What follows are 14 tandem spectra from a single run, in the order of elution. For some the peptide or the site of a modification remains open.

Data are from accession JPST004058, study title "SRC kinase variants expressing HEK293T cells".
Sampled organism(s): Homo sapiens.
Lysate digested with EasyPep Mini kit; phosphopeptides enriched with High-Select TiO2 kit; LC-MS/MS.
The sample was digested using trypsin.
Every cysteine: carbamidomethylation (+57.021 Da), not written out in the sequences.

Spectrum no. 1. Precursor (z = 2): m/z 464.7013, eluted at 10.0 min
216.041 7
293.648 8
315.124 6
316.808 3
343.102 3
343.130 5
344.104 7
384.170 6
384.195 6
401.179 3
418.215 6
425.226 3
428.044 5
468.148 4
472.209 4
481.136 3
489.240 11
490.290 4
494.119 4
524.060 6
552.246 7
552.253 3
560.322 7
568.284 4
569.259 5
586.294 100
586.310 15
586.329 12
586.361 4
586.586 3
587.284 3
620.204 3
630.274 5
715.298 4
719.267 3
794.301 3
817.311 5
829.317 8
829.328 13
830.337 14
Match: VY(ph)PANER [0.90]
Intensity explained: 52% | Backbone bonds with an ion: 3 of 6 | Protein's organism: Homo sapiens
Ion assignments: 489.240 y4 | 586.294 y5 | 293.648 y5++ | 829.328 y6 | 343.102 b2 | 401.179 y3-NH3 | 472.209 y4-NH3 | 568.284 y5-H2O | 569.259 y5-NH3 | 216.041 imm(Y(ph)) | 830.337 y6 isotope

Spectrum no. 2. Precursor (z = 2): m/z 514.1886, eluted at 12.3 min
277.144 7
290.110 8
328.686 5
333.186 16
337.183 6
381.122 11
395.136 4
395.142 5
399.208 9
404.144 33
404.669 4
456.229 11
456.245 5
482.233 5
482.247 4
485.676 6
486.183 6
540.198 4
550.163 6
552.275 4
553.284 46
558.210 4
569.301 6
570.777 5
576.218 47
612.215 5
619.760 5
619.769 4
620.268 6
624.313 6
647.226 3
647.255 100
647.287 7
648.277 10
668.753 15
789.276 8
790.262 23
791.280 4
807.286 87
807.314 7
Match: GYCAY(ph)GTR [0.99]
Intensity explained: 62% | Backbone bonds with an ion: 5 of 7 | Protein's organism: Homo sapiens
Ion assignments: 333.186 y3 | 576.218 y4 | 647.255 y5 | 807.286 y6 | 404.144 y6++ | 485.676 y7++ | 381.122 b3 | 558.210 y4-H2O | 789.276 y6-H2O | 790.262 y6-NH3 | 395.142 y6-H2O++ | 395.136 internal YCA

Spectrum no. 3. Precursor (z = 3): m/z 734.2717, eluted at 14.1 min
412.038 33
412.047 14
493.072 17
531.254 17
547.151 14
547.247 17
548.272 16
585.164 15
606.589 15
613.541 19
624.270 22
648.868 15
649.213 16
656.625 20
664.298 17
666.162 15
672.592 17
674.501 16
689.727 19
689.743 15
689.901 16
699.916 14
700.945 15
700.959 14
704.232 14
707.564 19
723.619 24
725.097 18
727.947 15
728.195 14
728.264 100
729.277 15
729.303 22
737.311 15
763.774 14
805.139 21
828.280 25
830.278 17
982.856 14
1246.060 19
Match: THTGERPY(ph)Y(ph)CTEPGCGR [0.40]; else T(ph)HTGERPYY(ph)CTEPGCGR [0.10]
Ion assignments, assuming the first: 763.774 b11++ | 828.280 b12++ | 704.232 b10-H2O++ | 728.264 prec-H2O+++

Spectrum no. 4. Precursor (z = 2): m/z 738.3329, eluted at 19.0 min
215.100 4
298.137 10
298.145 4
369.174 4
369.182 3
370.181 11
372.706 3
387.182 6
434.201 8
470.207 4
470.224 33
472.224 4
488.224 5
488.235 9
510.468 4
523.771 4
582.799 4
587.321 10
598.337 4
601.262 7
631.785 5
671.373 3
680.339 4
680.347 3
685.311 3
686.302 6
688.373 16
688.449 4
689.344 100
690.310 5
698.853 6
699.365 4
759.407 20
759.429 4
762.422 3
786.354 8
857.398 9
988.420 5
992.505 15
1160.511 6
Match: (ac)-ATTATMATSGS(ph)ARK [0.60]; else (ac)-ATTATMATS(ph)GSARK [0.40]
Protein's organism: Homo sapiens
Ion assignments, assuming the first: 685.311 y6 | 786.354 y7 | 857.398 y8 | 988.420 y9 | 1160.511 y11 | 215.100 b2 | 387.182 b4 | 488.235 b5 | 690.310 b7 | 587.321 y6-H3PO4 | 688.373 y7-H3PO4 | 759.407 y8-H3PO4 | 298.137 b3-H2O | 369.174 b4-H2O | 470.224 b5-H2O | 601.262 b6-H2O | 689.344 prec-H3PO4++

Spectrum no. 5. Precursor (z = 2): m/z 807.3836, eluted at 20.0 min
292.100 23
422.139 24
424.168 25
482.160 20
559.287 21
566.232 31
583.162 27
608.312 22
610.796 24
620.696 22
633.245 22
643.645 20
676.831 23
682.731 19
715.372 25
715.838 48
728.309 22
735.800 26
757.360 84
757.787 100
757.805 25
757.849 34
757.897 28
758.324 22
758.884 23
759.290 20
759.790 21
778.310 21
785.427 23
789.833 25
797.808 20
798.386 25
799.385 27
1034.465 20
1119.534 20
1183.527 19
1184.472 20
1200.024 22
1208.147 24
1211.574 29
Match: S(ph)PESRPSVVYPSTK [0.55]
Ion assignments: 715.372 y13-NH3++ | 798.386 prec-H2O++

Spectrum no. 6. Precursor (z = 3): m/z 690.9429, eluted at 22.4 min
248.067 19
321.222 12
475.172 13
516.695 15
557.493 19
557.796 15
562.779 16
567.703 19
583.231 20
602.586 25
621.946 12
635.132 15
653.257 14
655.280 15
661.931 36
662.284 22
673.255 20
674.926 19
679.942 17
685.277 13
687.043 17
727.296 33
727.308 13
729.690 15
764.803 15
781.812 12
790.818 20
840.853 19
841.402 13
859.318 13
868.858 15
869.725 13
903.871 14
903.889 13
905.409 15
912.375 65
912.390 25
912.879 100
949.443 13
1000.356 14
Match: SCSGVEFSTSGHAY(ph)TDTGK [0.45]
Ion assignments: 790.818 y14++ | 868.858 y16++ | 912.375 y17++ | 661.931 y18+++ | 248.067 b2 | 781.812 y14-H2O++ | 903.871 y17-NH3++ | 685.277 prec-NH3+++ | 912.879 y17++ isotope

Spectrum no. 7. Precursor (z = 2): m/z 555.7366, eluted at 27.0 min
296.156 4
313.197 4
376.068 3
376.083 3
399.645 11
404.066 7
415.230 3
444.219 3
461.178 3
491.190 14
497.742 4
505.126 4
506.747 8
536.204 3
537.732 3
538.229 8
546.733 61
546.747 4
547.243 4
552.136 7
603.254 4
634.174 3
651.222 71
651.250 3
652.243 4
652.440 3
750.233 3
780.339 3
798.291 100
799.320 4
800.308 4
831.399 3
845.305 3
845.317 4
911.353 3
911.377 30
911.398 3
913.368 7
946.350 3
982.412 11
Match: QAIFCY(ph)TK [0.99]
Intensity explained: 74% | Backbone bonds with an ion: 5 of 7 | Protein's organism: Homo sapiens
Ion assignments: 491.190 y3 | 651.222 y4 | 798.291 y5 | 399.645 y5++ | 911.377 y6 | 982.412 y7 | 845.305 b6-H2O | 946.350 b7-H2O | 506.747 prec-H3PO4++ | 546.733 prec-H2O++ | 404.066 internal CY(ph)

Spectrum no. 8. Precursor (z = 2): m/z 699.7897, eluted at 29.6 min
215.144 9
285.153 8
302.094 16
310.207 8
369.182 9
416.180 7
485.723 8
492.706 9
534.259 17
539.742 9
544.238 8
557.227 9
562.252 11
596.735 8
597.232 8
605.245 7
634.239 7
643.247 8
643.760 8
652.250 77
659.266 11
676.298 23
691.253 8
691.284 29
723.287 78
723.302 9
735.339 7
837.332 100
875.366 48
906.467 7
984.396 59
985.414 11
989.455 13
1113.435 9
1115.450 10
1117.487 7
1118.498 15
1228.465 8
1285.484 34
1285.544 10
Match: IGDEFNAY(ph)YAR [0.75]; else IGDEFNAYY(ph)AR [0.25]
Protein's organism: Homo sapiens
Ion assignments, assuming the first: 652.250 y4 | 723.287 y5 | 837.332 y6 | 984.396 y7 | 492.706 y7++ | 1113.435 y8 | 557.227 y8++ | 1228.465 y9 | 1285.484 y10 | 643.247 y10++ | 562.252 b5 | 676.298 b6 | 634.239 y10-H2O++ | 544.238 b5-H2O | 659.266 b6-NH3 | 534.259 a5 | 691.284 prec-NH3++

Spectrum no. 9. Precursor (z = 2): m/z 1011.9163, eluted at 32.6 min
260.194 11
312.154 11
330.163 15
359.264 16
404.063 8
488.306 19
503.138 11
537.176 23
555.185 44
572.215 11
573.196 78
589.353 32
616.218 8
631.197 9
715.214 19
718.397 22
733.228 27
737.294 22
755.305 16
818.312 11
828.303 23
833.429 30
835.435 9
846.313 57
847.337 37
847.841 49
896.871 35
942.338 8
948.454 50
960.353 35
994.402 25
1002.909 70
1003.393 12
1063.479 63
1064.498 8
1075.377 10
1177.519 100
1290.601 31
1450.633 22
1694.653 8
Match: ETVY(ph)CLNDDDETEVLK [0.99]
Intensity explained: 88% | Backbone bonds with an ion: 13 of 15 | Protein's organism: Homo sapiens
Ion assignments: 260.194 y2 | 359.264 y3 | 488.306 y4 | 589.353 y5 | 718.397 y6 | 833.429 y7 | 948.454 y8 | 1063.479 y9 | 1177.519 y10 | 1290.601 y11 | 1450.633 y12 | 847.337 y13++ | 896.871 y14++ | 330.163 b3 | 573.196 b4 | 733.228 b5 | 846.313 b6 | 960.353 b7 | 1075.377 b8 | 312.154 b3-H2O | 555.185 b4-H2O | 715.214 b5-H2O | 828.303 b6-H2O | 942.338 b7-H2O | 818.312 a6 | 1002.909 prec-H2O++ | 1003.393 prec-NH3++ | 503.138 internal VY(ph)C | 616.218 internal VY(ph)CL | 631.197 internal Y(ph)CLN | 847.841 y13++ isotope

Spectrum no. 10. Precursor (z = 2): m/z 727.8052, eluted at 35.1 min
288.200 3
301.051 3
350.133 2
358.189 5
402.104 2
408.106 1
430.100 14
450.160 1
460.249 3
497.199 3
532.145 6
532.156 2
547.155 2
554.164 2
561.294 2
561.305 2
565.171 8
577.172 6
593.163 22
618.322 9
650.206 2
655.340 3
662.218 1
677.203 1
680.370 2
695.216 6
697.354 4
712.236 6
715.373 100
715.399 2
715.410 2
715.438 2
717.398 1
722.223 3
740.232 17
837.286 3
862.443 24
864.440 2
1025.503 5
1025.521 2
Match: Y(ph)GEYFPGTGDLR [0.99]
Intensity explained: 82% | Backbone bonds with an ion: 7 of 11
Ion assignments: 288.200 y2 | 460.249 y4 | 561.294 y5 | 618.322 y6 | 715.373 y7 | 358.189 y7++ | 862.443 y8 | 1025.503 y9 | 430.100 b3 | 593.163 b4 | 740.232 b5 | 837.286 b6 | 697.354 y7-H2O | 722.223 b5-H2O | 402.104 a3 | 565.171 a4 | 712.236 a5 | 350.133 internal GEY | 497.199 internal GEYF

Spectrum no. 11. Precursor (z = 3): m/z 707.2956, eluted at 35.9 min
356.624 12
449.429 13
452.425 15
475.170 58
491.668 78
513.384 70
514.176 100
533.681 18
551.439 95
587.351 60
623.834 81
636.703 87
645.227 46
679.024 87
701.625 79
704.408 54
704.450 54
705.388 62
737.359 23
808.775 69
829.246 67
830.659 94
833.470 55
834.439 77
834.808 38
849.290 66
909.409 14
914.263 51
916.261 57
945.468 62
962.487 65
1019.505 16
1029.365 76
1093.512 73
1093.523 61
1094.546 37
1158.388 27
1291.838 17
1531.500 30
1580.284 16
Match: HAMY(ph)CNGLMEEDTVLTR [0.90]
Intensity explained: 19% | Backbone bonds with an ion: 4 of 16 | Protein's organism: Homo sapiens
Ion assignments: 962.487 y8 | 1093.523 y9 | 914.263 b7 | 514.176 b8++ | 1158.388 b9 | 1531.500 b12 | 701.625 prec-NH3+++

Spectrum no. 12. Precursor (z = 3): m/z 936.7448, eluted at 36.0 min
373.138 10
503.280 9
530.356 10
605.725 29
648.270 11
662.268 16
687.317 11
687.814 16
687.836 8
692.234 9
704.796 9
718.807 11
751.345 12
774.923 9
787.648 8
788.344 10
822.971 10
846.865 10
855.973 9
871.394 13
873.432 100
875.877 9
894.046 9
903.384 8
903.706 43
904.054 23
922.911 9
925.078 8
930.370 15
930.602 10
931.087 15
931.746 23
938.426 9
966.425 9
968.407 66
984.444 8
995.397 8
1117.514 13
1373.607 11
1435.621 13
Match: SYIDRDSEY(ph)LLQENEPDGTLDQK [0.60]
Ion assignments: 503.280 y4 | 873.432 y8 | 1373.607 y12 | 687.317 y12++ | 966.425 b8 | 1435.621 b11 | 846.865 b13++ | 968.407 b15++ | 938.426 a8 | 931.087 prec-NH3+++ | 373.138 internal ENE | 687.814 y12++ isotope

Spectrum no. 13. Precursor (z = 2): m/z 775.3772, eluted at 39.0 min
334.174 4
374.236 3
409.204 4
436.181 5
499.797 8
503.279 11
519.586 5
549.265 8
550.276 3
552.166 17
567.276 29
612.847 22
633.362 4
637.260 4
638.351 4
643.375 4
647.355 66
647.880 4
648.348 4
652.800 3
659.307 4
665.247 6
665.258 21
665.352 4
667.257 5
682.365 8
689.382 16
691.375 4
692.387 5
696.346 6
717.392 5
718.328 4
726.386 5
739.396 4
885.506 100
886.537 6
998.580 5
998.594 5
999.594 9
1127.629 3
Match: ASS(ph)PELPVSVENIK [0.99]
Intensity explained: 73% | Backbone bonds with an ion: 8 of 13 | Protein's organism: Homo sapiens
Ion assignments: 374.236 y3 | 503.279 y4 | 689.382 y6 | 885.506 y8 | 998.594 y9 | 499.797 y9++ | 1127.629 y10 | 612.847 y11++ | 696.346 y12++ | 552.166 b5 | 665.258 b6 | 647.355 y12-H3PO4++ | 567.276 b6-H3PO4 | 637.260 a6 | 726.386 prec-H3PO4++

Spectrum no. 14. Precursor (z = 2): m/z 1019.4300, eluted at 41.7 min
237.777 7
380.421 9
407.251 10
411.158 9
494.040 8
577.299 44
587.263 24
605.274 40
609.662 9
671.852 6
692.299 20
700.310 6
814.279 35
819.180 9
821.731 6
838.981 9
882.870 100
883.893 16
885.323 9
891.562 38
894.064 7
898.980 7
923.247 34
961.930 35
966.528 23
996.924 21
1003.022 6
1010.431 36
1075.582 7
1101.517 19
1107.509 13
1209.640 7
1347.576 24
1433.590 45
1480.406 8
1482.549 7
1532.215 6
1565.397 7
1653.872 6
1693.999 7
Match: WSPAYSFSSDSPLDSS(ph)PK [0.70]; else WSPAYSFSSDSPLDS(ph)SPK [0.15]; else WSPAYSFSSDS(ph)PLDSSPK [0.05]
Protein's organism: Homo sapiens
Ion assignments, assuming the first: 411.158 y3 | 1433.590 y13 | 882.870 y16++ | 605.274 b5 | 692.299 b6 | 1101.517 y11-H3PO4 | 587.263 b5-H2O | 1010.431 prec-H2O++